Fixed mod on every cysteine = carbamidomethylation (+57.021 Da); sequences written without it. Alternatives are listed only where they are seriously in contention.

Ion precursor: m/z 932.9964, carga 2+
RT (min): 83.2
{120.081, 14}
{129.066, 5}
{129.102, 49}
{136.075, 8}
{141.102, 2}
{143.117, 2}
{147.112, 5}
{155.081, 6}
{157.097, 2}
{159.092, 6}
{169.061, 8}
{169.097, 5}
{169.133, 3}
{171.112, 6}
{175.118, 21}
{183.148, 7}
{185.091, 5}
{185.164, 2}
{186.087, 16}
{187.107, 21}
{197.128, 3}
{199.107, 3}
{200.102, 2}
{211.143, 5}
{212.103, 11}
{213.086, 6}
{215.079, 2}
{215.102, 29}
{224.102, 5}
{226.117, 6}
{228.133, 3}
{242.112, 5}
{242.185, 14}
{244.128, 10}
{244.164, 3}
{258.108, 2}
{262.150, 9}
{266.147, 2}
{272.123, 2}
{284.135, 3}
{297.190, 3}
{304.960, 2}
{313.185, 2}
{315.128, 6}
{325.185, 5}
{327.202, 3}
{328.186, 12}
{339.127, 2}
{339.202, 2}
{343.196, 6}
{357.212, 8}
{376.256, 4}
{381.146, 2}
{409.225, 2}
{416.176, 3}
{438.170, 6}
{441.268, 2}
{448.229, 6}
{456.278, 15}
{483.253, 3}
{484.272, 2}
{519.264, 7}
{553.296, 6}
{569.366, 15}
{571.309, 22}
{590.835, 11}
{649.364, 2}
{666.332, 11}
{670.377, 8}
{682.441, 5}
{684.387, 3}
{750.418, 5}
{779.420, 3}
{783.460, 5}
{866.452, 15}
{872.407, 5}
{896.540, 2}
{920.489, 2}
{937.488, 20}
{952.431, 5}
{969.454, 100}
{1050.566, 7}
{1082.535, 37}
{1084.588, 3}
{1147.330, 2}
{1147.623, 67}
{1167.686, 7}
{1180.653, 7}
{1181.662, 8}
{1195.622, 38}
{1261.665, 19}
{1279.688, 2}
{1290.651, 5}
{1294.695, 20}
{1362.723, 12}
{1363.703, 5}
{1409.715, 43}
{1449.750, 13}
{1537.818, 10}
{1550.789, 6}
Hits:
1. DVLKDVLLPWYNAYR 99%
Mods: none | Calculated mass: 1863.9883 Da | Explained intensity: 49% | Bond coverage: 10 of 14 | Measured neutral mass: 1863.978 Da | Stretches of unproven order: D1-V2, W10-N12, A13-Y14
Fragment matches:
  136.08 immonium Y
  159.09 immonium W
  175.12 y1
  183.15 int. LP-CO
  186.09 int. NA
  187.11 a2
  211.14 int. LP
  215.10 b2
  242.19 int. LK
  244.13 int. KD
  328.19 b3
  343.20 int. KDV
  357.21 int. LKD
  409.23 y3
  441.27 int. DVLL
  456.28 b4
  553.30 b5-H2O
  571.31 b5
  670.38 b6
  783.46 b7
  872.41 y6
  896.54 b8
  952.43 y7-NH3
  969.45 y7
  1082.54 y8
  1195.62 y9
  1294.70 y10
  1409.72 y11
  1537.82 y12

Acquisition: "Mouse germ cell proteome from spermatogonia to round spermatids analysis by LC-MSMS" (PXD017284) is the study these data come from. Derived from Mus musculus. The proteins had been digested by trypsin. The instrument was Q Exactive HF, and the fragmentation method was HCD.